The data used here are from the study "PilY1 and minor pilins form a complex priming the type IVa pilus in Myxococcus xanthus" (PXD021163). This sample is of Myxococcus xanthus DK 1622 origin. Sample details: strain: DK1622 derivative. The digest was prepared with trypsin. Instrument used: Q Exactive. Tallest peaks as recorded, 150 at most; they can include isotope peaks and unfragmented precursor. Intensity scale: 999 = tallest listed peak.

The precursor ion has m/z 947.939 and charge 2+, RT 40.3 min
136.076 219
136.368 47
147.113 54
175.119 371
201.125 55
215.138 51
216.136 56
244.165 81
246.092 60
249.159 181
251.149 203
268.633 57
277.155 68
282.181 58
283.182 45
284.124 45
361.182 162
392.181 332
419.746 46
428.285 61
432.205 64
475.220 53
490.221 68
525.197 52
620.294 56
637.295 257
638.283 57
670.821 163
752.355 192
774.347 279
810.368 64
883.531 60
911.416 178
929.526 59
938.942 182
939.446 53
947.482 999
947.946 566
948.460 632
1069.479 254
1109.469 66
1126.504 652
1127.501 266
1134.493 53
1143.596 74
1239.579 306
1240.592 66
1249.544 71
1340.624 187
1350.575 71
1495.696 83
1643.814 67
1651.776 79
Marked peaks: 136.076 is imm Y, 175.119 is y1, 215.138 is internal-TL, 249.159 is a2, 277.155 is b2, 361.182 is y3, 392.181 is b3, 490.221 is y4, 620.294 is y11^2, 637.295 is y5, 638.283 is b5-H2O, 670.821 is y12^2, 752.355 is y13^2, 774.347 is y6, 911.416 is y7, 938.942 is precursor-H2O^2, 939.446 is precursor-H2O^2 iso1, 1069.479 is y9, 1109.469 is y10-NH3, 1126.504 is y10, 1127.501 is y10 iso1, 1239.579 is y11, 1240.592 is y11 iso1, 1340.624 is y12
Best match: IYDYTLGGTHHFEADR, high
From protein: Methyltransferase (MXAN_2293, Q1DA09) | Location: 22-37 | Protein's organism: Myxococcus xanthus | Neutral mass: 1893.863 Da